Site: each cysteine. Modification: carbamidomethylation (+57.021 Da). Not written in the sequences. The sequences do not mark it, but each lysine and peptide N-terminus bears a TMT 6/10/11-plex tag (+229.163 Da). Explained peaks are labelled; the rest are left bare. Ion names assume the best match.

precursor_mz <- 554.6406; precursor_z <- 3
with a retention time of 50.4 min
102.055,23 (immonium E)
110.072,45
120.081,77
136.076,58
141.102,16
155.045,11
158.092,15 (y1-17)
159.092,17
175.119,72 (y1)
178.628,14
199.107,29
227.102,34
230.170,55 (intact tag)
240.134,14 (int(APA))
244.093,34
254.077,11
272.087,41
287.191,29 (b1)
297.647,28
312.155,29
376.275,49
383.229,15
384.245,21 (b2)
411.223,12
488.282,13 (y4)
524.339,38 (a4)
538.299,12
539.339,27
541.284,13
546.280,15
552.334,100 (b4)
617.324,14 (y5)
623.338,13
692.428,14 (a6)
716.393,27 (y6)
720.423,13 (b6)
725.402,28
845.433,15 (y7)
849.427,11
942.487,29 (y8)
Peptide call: GPPAPAPEVEELAR (high)
Molecular formula: C71[13C]4H121N18[15N]O23; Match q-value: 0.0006; Organism: Homo sapiens; Observed mass: 1660.900 Da

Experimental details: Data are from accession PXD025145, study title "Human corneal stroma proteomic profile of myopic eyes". The sample material stems from Homo sapiens. Recorded for this sample: run type: fraction series; material: corneal stroma tissue (surgical lenticule); clinical group: myopia; tmt channels: low myopia (3 pools) and high myopia (3 pools); fraction: fraction 2. Protein digestion was performed with trypsin. The mass spectrometer used was Q Exactive, with HCD as the fragmentation method.